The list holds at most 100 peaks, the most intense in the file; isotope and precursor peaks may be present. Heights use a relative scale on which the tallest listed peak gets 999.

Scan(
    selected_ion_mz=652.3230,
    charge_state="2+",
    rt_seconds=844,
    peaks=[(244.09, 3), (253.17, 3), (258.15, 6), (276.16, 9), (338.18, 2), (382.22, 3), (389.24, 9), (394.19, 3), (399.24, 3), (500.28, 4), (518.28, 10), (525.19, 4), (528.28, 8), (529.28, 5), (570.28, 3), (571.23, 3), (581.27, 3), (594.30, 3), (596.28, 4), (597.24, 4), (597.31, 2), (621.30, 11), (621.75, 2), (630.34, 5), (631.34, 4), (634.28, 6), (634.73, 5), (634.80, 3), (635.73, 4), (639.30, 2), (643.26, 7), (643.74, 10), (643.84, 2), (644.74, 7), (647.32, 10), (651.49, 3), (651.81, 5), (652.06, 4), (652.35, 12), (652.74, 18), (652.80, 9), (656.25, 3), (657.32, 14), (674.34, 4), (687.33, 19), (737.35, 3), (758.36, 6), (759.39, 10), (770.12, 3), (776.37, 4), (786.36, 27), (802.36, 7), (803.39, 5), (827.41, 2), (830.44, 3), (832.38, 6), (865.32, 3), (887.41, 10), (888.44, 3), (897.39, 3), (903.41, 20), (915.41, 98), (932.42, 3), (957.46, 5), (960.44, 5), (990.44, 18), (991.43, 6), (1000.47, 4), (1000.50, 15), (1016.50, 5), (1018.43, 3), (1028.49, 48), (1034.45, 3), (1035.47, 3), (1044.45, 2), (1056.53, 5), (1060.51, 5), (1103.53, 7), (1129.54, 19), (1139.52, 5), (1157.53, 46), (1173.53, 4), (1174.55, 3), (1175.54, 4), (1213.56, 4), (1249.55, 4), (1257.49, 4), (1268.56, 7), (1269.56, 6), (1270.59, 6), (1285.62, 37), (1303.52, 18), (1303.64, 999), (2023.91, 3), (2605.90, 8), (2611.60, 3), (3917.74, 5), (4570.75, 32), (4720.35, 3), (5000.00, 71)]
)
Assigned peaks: y2 +EK = 276.16, y3 +L = 389.24, y4 +E = 518.28, y5 +E = 647.32, y6 +E = 776.37, y8 +EE = 1034.45, b3 +IRE = 399.24, b4 +E = 528.28, b5 +E = 657.32, b6 +E = 786.36, b7 +E = 915.41, b8 +L = 1028.49, b9 +E = 1157.53, y2-H2O = 258.15, y6-H2O = 758.36, y9-NH3 = 1173.53, b2-NH3 = 253.17, b7-H2O = 897.39, b9-H2O = 1139.52, a4 = 500.28, a7 = 887.41, a8 = 1000.50, a9 = 1129.54, p = 1303.64, b4 isotope = 529.28, y8 isotope = 1035.47
Assignment: IREEEEELEK, 50%; alternatively LREEEEELEK, 50%
I/L variants: identical fragment masses.
Measured neutral mass: 1302.631 Da

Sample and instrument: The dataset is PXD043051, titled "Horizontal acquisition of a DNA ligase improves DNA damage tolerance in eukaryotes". Sample: Adineta vaga. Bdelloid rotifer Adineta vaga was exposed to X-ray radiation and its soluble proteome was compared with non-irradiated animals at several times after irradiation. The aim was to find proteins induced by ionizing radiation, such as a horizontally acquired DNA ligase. Sample details: material: whole animal soluble protein extract. The protein sample was treated with trypsin for digestion. The experiment used timsTOF Pro as its mass spectrometer.